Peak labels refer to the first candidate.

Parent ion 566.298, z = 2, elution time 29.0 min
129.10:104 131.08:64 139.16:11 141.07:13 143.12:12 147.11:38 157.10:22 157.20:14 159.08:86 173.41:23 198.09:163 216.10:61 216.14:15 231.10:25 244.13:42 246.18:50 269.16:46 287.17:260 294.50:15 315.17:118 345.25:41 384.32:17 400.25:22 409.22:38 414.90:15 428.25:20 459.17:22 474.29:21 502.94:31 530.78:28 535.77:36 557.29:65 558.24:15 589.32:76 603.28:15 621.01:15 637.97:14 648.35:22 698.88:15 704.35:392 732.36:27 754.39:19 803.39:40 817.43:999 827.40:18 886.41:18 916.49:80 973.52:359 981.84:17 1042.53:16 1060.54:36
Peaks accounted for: 129.10 -> y1-H2O, 131.08 -> a2, 141.07 -> b2-H2O, 147.11 -> y1, 157.10 -> int(GV), 159.08 -> b2, 198.09 -> b3-H2O, 216.10 -> b3, 244.13 -> int(SGV), 246.18 -> y2, 287.17 -> a4, 315.17 -> b4, 345.25 -> y3, 400.25 -> a5, 409.22 -> y7 2+, 428.25 -> b5, 459.17 -> int(DDEV), 474.29 -> y4, 530.78 -> y10 2+, 557.29 -> prec-H2O 2+, 589.32 -> y5, 704.35 -> y6, 817.43 -> y7, 886.41 -> b9, 916.49 -> y8, 973.52 -> y9, 1042.53 -> y10-H2O, 1060.54 -> y10
Top hit: ASGVLDDEVVK
Est. probability: 0.99
Modified residues: none
Backbone bonds with an ion: 10 of 10
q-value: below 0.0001
Protein match: Acetoin:2,6-dichlorophenolindophenol oxidoreductase subunit alpha (acoA1, A0A0D8FWC0)
Precursor neutral mass: 1130.581 Da
Stretches of unproven order: none

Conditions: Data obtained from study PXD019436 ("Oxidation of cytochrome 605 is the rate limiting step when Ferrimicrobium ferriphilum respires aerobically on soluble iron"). Material from Ferrimicrobium acidiphilum DSM 19497 was analysed. Sample details: strain: DSM 19497; material: cells. Protease: trypsin. These are HCD spectra acquired on Orbitrap Fusion.